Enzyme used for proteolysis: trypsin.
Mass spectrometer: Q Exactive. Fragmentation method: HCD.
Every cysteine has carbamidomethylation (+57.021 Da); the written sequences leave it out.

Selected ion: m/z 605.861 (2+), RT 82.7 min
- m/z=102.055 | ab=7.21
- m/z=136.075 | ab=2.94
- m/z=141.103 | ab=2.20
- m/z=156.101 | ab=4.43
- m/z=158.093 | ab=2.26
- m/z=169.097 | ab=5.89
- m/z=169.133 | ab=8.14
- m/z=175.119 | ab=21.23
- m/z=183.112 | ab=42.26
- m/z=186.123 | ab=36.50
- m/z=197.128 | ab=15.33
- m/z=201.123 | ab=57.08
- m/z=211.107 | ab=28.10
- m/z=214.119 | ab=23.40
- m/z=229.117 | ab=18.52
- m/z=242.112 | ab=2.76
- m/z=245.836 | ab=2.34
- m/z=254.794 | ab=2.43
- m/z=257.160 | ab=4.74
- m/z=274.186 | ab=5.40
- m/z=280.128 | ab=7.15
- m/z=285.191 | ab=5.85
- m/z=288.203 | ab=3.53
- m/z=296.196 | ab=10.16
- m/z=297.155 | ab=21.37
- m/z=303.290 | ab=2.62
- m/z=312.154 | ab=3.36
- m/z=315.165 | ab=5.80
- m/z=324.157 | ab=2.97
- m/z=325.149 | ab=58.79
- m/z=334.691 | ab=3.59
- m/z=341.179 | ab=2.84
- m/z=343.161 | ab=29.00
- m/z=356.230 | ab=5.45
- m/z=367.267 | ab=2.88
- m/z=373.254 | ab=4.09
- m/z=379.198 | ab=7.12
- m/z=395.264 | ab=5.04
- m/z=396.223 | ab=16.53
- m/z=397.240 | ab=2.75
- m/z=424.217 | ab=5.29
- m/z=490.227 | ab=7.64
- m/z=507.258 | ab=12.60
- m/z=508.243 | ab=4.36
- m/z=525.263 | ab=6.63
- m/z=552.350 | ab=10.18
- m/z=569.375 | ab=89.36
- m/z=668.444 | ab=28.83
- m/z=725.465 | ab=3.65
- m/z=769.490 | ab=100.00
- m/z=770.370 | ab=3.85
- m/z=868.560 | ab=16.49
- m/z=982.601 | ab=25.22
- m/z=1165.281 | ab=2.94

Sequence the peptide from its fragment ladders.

The precursor's neutral mass is 1209.707 Da, given m/z 605.861 and charge 2+.

y series read C-terminus first; origin at water plus a proton (19.018):
y1 175.119: +156.101 = R
y2 274.186: +99.067 = V
y3 373.254: +99.068 = V
y5 569.375: +196.121 = a gap that may be P + V (this step gives no order)
y6 668.444: +99.069 = V
y7 769.490: +101.046 = T
y8 868.560: +99.070 = V
y9 982.601: +114.041 = N
Last y -> MH+ (whole peptide): 228.11 = a gap that may be D + L/I, or E + V (this step gives no order)

b ladder as read from the N-terminus, with a proton (1.007) as the base:
b2 229.117: +228.110 = a gap that may be D + L/I, or E + V, or M + P (this step gives no order)
b3 343.161: +114.044 = N

The steps fix <228.110>NVTV<196.121>VVR, where a mass stands for residues that they leave open.

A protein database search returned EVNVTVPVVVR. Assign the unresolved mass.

228.110: EV, 228.111 by calculation
196.121: PV, 196.121 by calculation
Its calculated mass is 1209.708 Da, and the precursor gives 1209.707.

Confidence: secure
Assignments: {"102.055": "a1", "158.093": "y1-NH3", "169.133": "internal-VP-CO", "175.119": "y1", "186.123": "internal-VN-CO", "197.128": "internal-VP", "201.123": "a2", "211.107": "b2-H2O", "214.119": "internal-VN", "229.117": "b2", "257.160": "y2-NH3", "274.186": "y2", "285.191": "y5^2", "296.196": "internal-VPV", "315.165": "a3", "325.149": "b3-H2O", "343.161": "b3", "356.230": "y3-NH3", "373.254": "y3", "395.264": "internal-VPVV", "397.240": "internal-VTVP", "424.217": "b4-H2O", "525.263": "b5-H2O", "552.350": "y5-NH3", "569.375": "y5", "668.444": "y6", "769.490": "y7", "868.560": "y8", "982.601": "y9"}